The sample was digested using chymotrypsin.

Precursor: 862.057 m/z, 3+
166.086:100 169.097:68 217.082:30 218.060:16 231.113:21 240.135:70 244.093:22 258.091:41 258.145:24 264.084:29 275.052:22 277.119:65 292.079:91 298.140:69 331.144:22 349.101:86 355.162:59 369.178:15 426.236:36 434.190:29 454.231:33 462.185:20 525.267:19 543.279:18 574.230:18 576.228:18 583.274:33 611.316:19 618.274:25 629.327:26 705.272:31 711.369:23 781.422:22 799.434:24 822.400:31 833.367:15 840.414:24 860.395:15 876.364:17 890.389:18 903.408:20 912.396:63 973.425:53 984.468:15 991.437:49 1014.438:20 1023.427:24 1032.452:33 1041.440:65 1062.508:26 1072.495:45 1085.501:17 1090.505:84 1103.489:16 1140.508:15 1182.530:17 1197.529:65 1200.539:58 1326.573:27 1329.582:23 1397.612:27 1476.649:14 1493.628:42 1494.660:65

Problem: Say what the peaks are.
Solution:
y1+: 166.09
internal PA: 169.10
internal TD: 217.08
internal C[+57.0215]G: 218.06
internal EK-H2O: 240.14
internal NE: 244.09
internal EK: 258.15
a2+: 264.08
y2-H2O+: 277.12
b2+: 292.08
internal PAE: 298.14
internal C[+57.0215]GI: 331.14
b3+: 349.10
internal PAEG: 355.16
a4+: 434.19
internal PAEGV: 454.23
b4+: 462.19
b5+: 576.23
internal PAEGVE: 583.27
b6+: 705.27
b7+: 833.37
b8+: 890.39
y8+: 912.40
b9-H2O+: 973.43
b9+: 991.44
y9-H2O+: 1023.43
y9+: 1041.44
a10+: 1062.51
b10-H2O+: 1072.50
b10+: 1090.51
y10+: 1140.51
y11+: 1197.53
y12+: 1326.57
y13+: 1397.61
y14-H2O+: 1476.65
y14+: 1494.66

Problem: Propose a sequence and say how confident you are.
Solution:
- MC[+57.0215]GINEKGTVPAEGVEKEGSTDEF - very high

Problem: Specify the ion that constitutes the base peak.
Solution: The peak at m/z 166.086 belongs to y1+, i.e. the last residue (F), charge 1+.